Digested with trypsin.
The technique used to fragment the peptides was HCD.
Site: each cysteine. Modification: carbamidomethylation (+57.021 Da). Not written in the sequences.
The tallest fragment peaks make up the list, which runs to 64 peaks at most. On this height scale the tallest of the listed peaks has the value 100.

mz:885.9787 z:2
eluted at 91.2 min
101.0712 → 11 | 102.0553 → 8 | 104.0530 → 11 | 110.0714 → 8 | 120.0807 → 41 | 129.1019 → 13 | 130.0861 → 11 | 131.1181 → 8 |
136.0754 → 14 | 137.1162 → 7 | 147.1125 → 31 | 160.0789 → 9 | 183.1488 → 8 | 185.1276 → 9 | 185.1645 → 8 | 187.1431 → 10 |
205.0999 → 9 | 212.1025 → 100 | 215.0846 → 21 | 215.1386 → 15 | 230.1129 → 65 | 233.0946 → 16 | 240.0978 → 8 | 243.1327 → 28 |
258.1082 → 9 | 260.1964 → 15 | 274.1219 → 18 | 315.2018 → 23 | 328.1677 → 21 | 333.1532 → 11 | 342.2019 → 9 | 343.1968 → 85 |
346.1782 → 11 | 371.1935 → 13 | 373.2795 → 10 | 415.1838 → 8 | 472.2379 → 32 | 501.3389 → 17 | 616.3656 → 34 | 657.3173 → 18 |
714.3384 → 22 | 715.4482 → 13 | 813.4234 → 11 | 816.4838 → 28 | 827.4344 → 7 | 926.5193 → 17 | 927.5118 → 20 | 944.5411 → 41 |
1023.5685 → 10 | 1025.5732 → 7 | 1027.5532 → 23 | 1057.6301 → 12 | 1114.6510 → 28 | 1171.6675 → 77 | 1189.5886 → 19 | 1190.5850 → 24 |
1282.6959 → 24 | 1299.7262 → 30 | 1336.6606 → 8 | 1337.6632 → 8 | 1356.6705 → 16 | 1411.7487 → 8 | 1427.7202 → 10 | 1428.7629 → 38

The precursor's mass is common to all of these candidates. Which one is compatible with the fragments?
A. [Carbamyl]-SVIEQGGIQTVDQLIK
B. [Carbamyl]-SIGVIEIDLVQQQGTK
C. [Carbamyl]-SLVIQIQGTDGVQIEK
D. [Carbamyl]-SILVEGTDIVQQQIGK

A: [Carbamyl]-SVIEQGGIQTVDQLIK. Ion matches (b and y): 18 for A, 1 for B, 4 for C and 1 for D.

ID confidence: almost certain, 99%
Fragment ions:
101.0712	immonium Q
102.0553	immonium E
129.1019	y1-H2O
130.0861	y1-NH3
147.1125	y1
212.1025	b2-H2O
215.1386	int IE-CO
230.1129	b2
240.0978	int EQ-H2O
243.1327	int IE
258.1082	int EQ
260.1964	y2
315.2018	a3
342.2019	int VIE
343.1968	b3
371.1935	int IEQ
373.2795	y3
472.2379	b4
501.3389	y4
616.3656	y5
657.3173	b6
714.3384	b7
816.4838	y7
827.4344	b8
926.5193	y8-H2O
927.5118	y8-NH3
944.5411	y8
1057.6301	y9
1114.6510	y10
1171.6675	y11
1282.6959	y12-NH3
1299.7262	y12
1411.7487	y13-NH3
1428.7629	y13